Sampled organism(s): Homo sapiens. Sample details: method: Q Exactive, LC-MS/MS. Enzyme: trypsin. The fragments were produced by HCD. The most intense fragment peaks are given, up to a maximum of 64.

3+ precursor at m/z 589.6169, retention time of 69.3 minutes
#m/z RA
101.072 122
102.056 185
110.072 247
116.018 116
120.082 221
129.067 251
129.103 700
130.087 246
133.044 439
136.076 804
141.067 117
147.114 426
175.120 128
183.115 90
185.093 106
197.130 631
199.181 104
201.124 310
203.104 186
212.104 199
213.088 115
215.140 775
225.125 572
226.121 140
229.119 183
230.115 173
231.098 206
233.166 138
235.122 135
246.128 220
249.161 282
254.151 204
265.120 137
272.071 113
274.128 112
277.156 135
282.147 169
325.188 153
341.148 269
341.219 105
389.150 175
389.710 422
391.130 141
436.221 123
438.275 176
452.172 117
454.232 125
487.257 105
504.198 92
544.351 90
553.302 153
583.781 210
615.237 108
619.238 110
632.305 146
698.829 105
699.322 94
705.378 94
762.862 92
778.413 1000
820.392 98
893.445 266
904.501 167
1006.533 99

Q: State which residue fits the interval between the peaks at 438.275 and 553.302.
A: The residue matching the gap of 115.027 is aspartate (D), residue mass 115.027.

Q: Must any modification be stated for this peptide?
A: Yes; carbamidomethylation on C7 and deamidation on N9.

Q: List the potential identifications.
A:
- ELGATEC(cam)IN(deam)PQDYKK 99%

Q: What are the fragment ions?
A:
147.114  y1
438.275  y3
553.302  y4
277.156  y4 2+
778.413  y6
389.710  y6 2+
893.445  y7
1006.533  y8
583.781  y9 2+
698.829  y11 2+
762.862  y13 2+
129.103  y1-H2O
130.087  y1-NH3
225.125  b2-H2O
282.147  b3-H2O
454.232  b5-H2O
102.056  a1
215.140  a2
129.067  internal GA
185.093  internal N(deam)P-CO
201.124  internal IN(deam)-CO
203.104  internal TE-CO
212.104  internal GAT-H2O
213.088  internal N(deam)P
226.121  internal PQ
229.119  internal IN(deam)
230.115  internal GAT
231.098  internal TE
341.148  internal N(deam)PQ
389.150  internal C(cam)IN(deam)
391.130  internal TEC(cam)
632.305  internal PQDYK
101.072  Imm-Q
133.044  Imm-C(cam)
136.076  Imm-Y